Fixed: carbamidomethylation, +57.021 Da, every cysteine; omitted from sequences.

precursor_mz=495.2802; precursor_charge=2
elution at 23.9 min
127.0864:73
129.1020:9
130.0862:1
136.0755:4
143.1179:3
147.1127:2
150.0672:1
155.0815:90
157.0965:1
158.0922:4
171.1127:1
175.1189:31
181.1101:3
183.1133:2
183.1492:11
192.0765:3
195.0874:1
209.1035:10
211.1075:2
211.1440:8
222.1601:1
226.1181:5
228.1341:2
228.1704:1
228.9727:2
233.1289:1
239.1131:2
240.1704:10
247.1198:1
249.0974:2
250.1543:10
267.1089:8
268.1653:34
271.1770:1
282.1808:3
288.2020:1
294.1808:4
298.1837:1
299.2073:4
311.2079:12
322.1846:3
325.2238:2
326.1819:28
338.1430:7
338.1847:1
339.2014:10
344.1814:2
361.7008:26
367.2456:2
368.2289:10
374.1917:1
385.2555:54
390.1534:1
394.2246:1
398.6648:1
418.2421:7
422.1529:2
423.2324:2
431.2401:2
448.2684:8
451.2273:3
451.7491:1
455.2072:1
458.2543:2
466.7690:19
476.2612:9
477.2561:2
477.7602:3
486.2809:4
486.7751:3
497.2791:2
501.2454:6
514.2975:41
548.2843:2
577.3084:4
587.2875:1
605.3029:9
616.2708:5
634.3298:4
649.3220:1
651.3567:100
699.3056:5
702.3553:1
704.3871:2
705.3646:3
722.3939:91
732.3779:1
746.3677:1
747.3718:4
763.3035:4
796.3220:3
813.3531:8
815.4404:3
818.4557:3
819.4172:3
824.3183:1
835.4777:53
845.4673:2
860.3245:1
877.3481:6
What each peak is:
mz,ion
651.36,y5
722.39,y6
155.08,b2
127.09,a2
385.26,y3
835.48,y7
514.30,y4
268.17,b3
175.12,y1
326.18,y5++
361.70,y6++
466.77,y8++
311.21,a4
183.15,internal-PL-CO
250.15,b3-H2O
240.17,a3
209.10,internal-AH
368.23,y3-NH3
339.20,b4
476.26,b5
605.30,b6
267.11,internal-HE
211.14,internal-PL
448.27,a5
418.24,y7++
338.14,internal-AHE
158.09,y1-NH3
634.33,y5-NH3
577.31,a6
705.36,y6-NH3
322.18,internal-LAH
282.18,internal-PLA
181.11,internal-AH-CO
815.44,b8
818.46,y7-NH3
451.23,internal-LAHE
548.28,internal-PLAHE
239.11,internal-HE-CO
704.39,y6-H2O
367.25,y3-H2O
458.25,b5-H2O
249.10,internal-HE-H2O
288.20,y2
702.36,b7
271.18,y2-NH3
587.29,b6-H2O
Candidates:
  GPLAHEPIR	near certain
Explained intensity: 85%
Backbone bonds with an ion: 8 of 8
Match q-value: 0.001

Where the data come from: Proteolysis: trypsin. MS/MS on Orbitrap Exploris 480, fragmentation by HCD.